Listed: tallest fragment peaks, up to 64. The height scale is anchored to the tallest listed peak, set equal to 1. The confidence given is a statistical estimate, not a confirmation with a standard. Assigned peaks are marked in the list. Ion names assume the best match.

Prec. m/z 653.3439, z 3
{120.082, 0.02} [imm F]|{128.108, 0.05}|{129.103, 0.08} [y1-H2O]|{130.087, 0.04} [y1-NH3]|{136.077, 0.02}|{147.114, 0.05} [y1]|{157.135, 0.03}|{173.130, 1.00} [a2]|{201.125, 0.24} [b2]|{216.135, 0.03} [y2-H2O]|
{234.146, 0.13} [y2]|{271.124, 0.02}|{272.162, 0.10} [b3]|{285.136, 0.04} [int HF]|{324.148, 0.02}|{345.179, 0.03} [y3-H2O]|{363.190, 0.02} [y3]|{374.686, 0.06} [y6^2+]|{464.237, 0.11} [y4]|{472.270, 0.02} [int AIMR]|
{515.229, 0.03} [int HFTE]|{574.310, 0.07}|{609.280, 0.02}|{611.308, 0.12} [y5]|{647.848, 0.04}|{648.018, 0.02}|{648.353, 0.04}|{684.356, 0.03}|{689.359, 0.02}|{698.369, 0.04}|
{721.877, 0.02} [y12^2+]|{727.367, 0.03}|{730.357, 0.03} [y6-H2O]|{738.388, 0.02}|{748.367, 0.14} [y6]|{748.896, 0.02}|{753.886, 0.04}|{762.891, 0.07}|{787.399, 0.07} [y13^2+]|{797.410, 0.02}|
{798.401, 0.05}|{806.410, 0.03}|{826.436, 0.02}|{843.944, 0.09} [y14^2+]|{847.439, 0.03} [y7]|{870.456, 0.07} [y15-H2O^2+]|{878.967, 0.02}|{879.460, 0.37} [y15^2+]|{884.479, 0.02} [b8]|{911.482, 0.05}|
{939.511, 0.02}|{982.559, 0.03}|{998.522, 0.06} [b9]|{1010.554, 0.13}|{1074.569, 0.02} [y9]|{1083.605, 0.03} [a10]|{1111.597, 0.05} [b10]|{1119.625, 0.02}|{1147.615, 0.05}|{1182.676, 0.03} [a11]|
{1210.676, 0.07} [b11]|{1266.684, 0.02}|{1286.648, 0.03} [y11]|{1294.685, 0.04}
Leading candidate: SIAIMRPN[Deamidated]NLVHFTESK 95%
Mods: deamidation on N8
Molecular formula: C86H140N24O26S
Precursor mass error: +0.4 ppm
Share of listed intensity explained: 75%
Bonds covered: 14 of 16
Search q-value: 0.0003

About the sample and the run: Proteins were digested with trypsin. Recorded with HCD fragmentation (instrument: Orbitrap Exploris 480).